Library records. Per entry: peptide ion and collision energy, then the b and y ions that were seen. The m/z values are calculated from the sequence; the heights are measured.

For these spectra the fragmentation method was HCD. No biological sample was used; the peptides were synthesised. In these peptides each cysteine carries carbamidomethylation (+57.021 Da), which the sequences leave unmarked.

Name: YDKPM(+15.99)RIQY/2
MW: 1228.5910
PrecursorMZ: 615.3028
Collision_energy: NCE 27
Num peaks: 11
182.08 2 y1
279.10 6 b2
310.14 5 y2
407.19 10 b3
412.21 7 y6^2
476.26 57 y7^2
524.77 34 b8^2
533.77 27 y8^2
823.41 100 y6
920.47 6 b7
951.51 8 y7

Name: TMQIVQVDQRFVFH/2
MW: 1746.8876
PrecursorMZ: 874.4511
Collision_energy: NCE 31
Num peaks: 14
156.08 100 y1
233.10 14 b2
303.15 35 y2
361.15 78 b3
474.24 31 b4
573.31 9 b5
833.44 29 y6
948.47 25 y7
1047.54 16 y8
1175.60 40 y9
1274.66 39 y10
1387.75 18 y11
1445.76 7 b12
1592.83 8 b13

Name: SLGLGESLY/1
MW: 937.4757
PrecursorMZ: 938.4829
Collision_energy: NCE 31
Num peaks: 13
182.08 13 y1
201.12 46 b2
258.14 100 b3
295.17 19 y2
371.23 22 b4
382.20 7 y3
428.25 12 b5
557.29 33 b6
568.26 5 y5
644.33 21 b7
681.35 4 y6
738.37 9 y7
757.41 6 b8

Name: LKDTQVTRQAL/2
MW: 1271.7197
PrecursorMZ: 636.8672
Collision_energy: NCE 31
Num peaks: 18
132.10 3 y1
242.19 25 b2
357.21 17 b3
458.26 4 b4
471.77 3 b8^2
487.30 12 y4
535.80 16 b9^2
571.32 43 b10^2
580.33 58 y10^2
586.32 6 b5
588.35 26 y5
685.39 7 b6
687.41 24 y6
786.44 3 b7
815.47 21 y7
916.52 35 y8
942.54 5 b8
1031.55 100 y9

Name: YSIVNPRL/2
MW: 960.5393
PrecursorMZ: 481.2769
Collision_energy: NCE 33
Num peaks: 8
132.10 90 y1
251.10 23 b2
385.26 25 y3
499.30 51 y4
598.37 100 y5
711.45 52 y6
798.48 68 y7
830.45 14 b7

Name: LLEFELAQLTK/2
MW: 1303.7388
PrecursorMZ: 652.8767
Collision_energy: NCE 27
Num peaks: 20
147.11 8 y1
227.18 77 b2
248.16 13 y2
356.22 29 b3
361.24 11 y3
489.30 16 y4
503.29 5 b4
539.79 3 y9^2
560.34 33 y5
596.33 4 y10^2
632.33 7 b5
673.42 30 y6
745.41 3 b6
802.47 37 y7
816.45 3 b7
944.51 3 b8
949.54 66 y8
1057.59 2 b9
1078.58 100 y9
1191.66 10 y10

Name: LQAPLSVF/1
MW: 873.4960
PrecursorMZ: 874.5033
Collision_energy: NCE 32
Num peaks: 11
166.09 6 y1
242.15 57 b2
265.15 7 y2
313.19 43 b3
352.19 11 y3
410.24 20 b4
523.32 6 b5
562.32 100 y5
610.36 12 b6
633.36 32 y6
709.42 14 b7

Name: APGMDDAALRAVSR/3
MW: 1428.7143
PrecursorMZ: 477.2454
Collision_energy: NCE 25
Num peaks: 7
169.10 9 b2
422.26 11 y8^2
479.78 9 y9^2
537.29 20 y10^2
602.81 11 y11^2
631.32 100 y12^2
679.85 15 y13^2

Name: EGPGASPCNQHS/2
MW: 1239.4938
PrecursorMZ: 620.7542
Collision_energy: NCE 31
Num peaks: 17
187.07 4 b2
243.11 9 y2
341.15 3 b4
371.17 2 y3
371.65 13 y6^2
412.18 14 b5
415.17 5 y7^2
485.21 9 y4
499.21 4 b6
527.72 84 y10^2
556.23 12 y11^2
645.24 6 y5
742.29 100 y6
829.33 68 y7
900.36 16 y8
957.38 16 y9
1054.44 4 y10

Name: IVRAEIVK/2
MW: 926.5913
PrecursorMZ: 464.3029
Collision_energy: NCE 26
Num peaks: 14
147.11 62 y1
213.16 3 b2
246.18 23 y2
285.17 3 b5^2
341.72 5 b6^2
359.27 8 y3
369.26 4 b3
407.76 2 y7^2
559.34 2 y5
569.34 43 b5
682.42 96 b6
715.45 4 y6
781.49 100 b7
814.51 2 y7

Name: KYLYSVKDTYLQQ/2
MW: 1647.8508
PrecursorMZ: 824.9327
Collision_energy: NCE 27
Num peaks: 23
147.08 67 y1
275.14 80 y2
292.17 38 b2
388.22 27 y3
405.25 44 b3
551.28 12 y4
568.31 48 b4
631.33 11 b10^2
655.34 19 b5
687.87 35 b11^2
751.90 100 b12^2
754.41 56 b6
882.51 18 b7
895.45 33 y7
994.52 16 y8
997.54 18 b8
1081.55 41 y9
1244.62 34 y10
1261.65 33 b10
1357.70 35 y11
1374.73 69 b11
1502.79 11 b12
1520.76 13 y12

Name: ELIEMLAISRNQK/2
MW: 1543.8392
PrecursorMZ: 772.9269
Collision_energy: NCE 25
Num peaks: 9
243.13 33 b2
632.35 67 y5
651.86 67 y11^2
745.43 33 y6
800.42 33 b7
816.47 100 y7
929.55 67 y8
1060.59 33 y9
1189.64 33 y10

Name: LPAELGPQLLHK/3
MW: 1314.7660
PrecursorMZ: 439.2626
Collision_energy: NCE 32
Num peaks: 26
147.11 30 y1
199.13 1 y3^2
211.14 18 b2
255.67 5 y4^2
282.18 7 b3
284.17 100 y2
368.23 55 y6^2
396.74 39 y7^2
397.26 68 y3
411.22 73 b4
453.28 34 y8^2
510.34 83 y4
517.80 9 y9^2
524.31 9 b5
553.32 38 y10^2
581.33 40 b6
601.85 30 y11^2
638.40 28 y5
678.38 2 b7
735.45 56 y6
792.47 100 y7
806.44 14 b8
905.56 41 y8
919.52 9 b9
1034.60 20 y9
1105.64 18 y10